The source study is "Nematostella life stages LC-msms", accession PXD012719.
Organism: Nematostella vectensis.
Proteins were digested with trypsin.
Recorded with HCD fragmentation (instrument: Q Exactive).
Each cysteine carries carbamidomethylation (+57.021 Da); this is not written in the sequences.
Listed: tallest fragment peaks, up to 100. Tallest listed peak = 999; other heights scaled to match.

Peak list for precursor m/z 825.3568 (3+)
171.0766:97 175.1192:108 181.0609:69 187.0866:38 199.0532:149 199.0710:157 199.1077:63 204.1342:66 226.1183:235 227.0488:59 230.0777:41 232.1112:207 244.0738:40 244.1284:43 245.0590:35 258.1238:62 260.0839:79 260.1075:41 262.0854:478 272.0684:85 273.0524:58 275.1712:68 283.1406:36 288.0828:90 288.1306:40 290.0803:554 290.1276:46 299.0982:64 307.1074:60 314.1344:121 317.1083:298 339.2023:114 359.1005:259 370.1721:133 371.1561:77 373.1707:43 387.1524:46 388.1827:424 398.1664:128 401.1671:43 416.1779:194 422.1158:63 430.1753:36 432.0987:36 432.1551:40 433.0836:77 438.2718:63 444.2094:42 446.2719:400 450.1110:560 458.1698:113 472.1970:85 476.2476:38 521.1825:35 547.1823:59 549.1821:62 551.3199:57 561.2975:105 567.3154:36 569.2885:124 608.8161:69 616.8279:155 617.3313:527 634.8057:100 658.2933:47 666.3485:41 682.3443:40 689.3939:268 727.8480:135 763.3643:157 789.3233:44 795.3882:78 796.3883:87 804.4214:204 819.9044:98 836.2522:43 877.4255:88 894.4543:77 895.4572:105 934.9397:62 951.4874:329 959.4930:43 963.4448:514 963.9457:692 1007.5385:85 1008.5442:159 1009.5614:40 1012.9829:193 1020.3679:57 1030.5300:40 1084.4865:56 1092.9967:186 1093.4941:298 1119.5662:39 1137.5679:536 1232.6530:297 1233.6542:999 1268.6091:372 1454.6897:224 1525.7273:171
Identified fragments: 175.1192: y1 +R; 446.2719: y4 +GTL; 561.2975: y5 +D; 689.3939: y6 +K; 804.4214: y7 +D; 951.4874: y8 +F; 476.2476: y8²⁺; 1137.5679: y9 +W; 569.2885: y9²⁺; 1268.6091: y10 +M; 634.8057: y10²⁺; 1454.6897: y11 +W; 727.8480: y11²⁺; 1525.7273: y12 +A; 763.3643: y12²⁺; 819.9044: y13²⁺ +I; 877.4255: y14²⁺ +D; 934.9397: y15²⁺ +D; 963.4448: y16²⁺ +G; 1012.9829: y17²⁺ +V; 1092.9967: y18²⁺ +C; 290.0803: b2 +CE; 450.1110: b3 +C; 549.1821: b4 +V; 836.2522: b7 +GDD; 1020.3679: b9 +IA; 1119.5662: y9-H2O; 1084.4865: y18-NH3²⁺; 272.0684: b2-H2O; 432.0987: b3-H2O; 262.0854: a2; 422.1158: a3; 521.1825: a4; 232.1112: internal CV-CO; 244.1284: internal DK; 258.1238: internal AW; 260.1075: internal CV; 288.0828: internal GDD; 387.1524: internal VGDD; 401.1671: internal GDDI; 416.1779: internal DKDG; 432.1551: internal CVGD; 963.9457: y16²⁺ M+1; 1093.4941: y18²⁺ M+1
Top candidate: CECVGDDIAWMWFDKDGTLR, probability 99%
Modifications: only the fixed ones | Error: -0.6 ppm | Share of listed intensity explained: 56% | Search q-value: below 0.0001 | Protein match: phosphoenolpyruvate carboxykinase (GTP) (NEMVEDRAFT_v1g166171, A7S417) | Position in protein: 301-320 | Taxon: Nematostella vectensis | Neutral mass: 2473.049 Da | Residues the ladder does not order: C1-E2, G17-L19